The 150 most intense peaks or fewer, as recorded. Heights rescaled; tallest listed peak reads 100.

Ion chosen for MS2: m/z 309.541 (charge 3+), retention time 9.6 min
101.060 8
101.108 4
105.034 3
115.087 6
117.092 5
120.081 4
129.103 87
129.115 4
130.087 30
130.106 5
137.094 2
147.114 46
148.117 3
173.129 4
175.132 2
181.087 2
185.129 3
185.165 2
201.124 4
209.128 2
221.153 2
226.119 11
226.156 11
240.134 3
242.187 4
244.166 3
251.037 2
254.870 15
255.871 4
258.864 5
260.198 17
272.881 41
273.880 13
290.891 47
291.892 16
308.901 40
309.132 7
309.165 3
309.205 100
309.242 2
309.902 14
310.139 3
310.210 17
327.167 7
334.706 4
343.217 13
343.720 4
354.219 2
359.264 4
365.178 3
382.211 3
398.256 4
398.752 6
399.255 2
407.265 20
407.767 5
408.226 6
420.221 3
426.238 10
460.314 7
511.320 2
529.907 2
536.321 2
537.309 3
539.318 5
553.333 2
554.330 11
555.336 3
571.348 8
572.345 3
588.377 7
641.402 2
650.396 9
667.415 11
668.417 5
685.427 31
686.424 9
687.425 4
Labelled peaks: 147.114 [y1], 260.198 [y2], 359.264 [y3], 460.314 [y4], 588.377 [y5], 685.427 [y6], 343.217 [y6 2+], 407.265 [y7 2+], 242.187 [b2], 667.415 [b6], 129.103 [y1-H2O], 130.087 [y1-NH3], 571.348 [y5-NH3], 334.706 [y6-NH3 2+], 398.256 [y7-H2O 2+], 398.752 [y7-NH3 2+], 650.396 [b6-NH3], 327.167 [PQT internal], 426.238 [PQTV internal], 539.318 [PQTVI internal], 101.108 [K immonium], 130.106 [y1-H2O isotope], 148.117 [y1 isotope], 343.720 [y6 2+ isotope], 399.255 [y7-NH3 2+ isotope], 407.767 [y7 2+ isotope], 668.417 [b6 isotope], 686.424 [y6 isotope], 687.425 [y6 2nd isotope]
Best hit: IKPQTVIK
Estimated confidence: 0.99
Explained intensity: 45%
Bonds covered: 7 of 7
Protein's organism: Saccharomyces cerevisiae

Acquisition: Sampled organism(s): Saccharomyces cerevisiae. Conditions of this sample: material: mitochondria; genotype: fmp40 deletion; method: Orbitrap Exploris 480, DDA positive mode. For digestion, trypsin was used. Fragmentation method: HCD.